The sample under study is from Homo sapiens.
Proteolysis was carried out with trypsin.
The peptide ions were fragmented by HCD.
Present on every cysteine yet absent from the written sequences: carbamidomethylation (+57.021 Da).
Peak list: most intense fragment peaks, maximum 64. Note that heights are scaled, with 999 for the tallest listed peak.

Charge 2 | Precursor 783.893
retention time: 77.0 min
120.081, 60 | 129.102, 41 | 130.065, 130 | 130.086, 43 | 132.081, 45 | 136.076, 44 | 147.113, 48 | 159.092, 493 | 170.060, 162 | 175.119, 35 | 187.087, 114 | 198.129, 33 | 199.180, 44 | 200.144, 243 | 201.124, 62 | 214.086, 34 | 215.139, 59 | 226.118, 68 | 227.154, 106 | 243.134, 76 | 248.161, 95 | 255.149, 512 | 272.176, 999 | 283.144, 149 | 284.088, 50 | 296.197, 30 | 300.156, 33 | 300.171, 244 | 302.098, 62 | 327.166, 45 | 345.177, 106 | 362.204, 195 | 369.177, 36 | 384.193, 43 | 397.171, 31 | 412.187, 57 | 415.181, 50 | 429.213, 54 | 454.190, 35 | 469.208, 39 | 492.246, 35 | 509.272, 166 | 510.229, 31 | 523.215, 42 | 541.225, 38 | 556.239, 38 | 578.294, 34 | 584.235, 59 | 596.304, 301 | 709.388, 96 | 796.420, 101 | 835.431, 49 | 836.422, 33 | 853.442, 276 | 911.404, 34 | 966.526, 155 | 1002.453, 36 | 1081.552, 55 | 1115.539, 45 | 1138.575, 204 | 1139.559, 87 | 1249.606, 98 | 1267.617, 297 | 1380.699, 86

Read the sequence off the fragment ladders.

With a charge of 2+, the precursor at m/z 783.893 amounts to 1565.771 Da as a neutral molecule.

y series | from C-terminus | start H2O + H+ (19.018):
y1 147.113: +128.095 = K
y2 248.161: +101.048 = T
y3 362.204: +114.043 = N
y4 509.272: +147.068 = F
y5 596.304: +87.032 = S
y6 709.388: +113.084 = L/I
y7 796.420: +87.032 = S
y8 853.442: +57.022 = G
y9 966.526: +113.084 = L/I
y10 1081.552: +115.026 = D
y11 1138.575: +57.023 = G
y12 1267.617: +129.042 = E
y13 1380.699: +113.082 = L/I
How far from the last y ion to MH+? 186.08 = W

Series: b; read from: N-terminus; start: a proton (1.007):
b2 300.171: +299.164 = a gap consistent with L/I + W
b3 429.213: +129.042 = E

Record: peptide WLEGDLGSLSFNTK, matched; mass 1565.773 Da, calculated. The masses do not tell L from I, so that choice is not read from the ladders.

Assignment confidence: 0.99
Peak annotations:
y1	147.113
y2	248.161
y3	362.204
y4	509.272
y5	596.304
y6	709.388
y7	796.420
y8	853.442
y9	966.526
y10	1081.552
y11	1138.575
y12	1267.617
y13	1380.699
b2	300.171
b3	429.213
y1-H2O	129.102
y1-NH3	130.086
y3-NH3	345.177
y4-NH3	492.246
y5-H2O	578.294
y8-H2O	835.431
y8-NH3	836.422
y12-H2O	1249.606
a2	272.176
int(SL)	201.124
int(LE-CO)	215.139
int(LE)	243.134
int(EGD-H2O)	284.088
int(LEG)	300.156
int(EGD)	302.098
int(LEGD)	415.181
imm(F)	120.081
imm(W)	159.092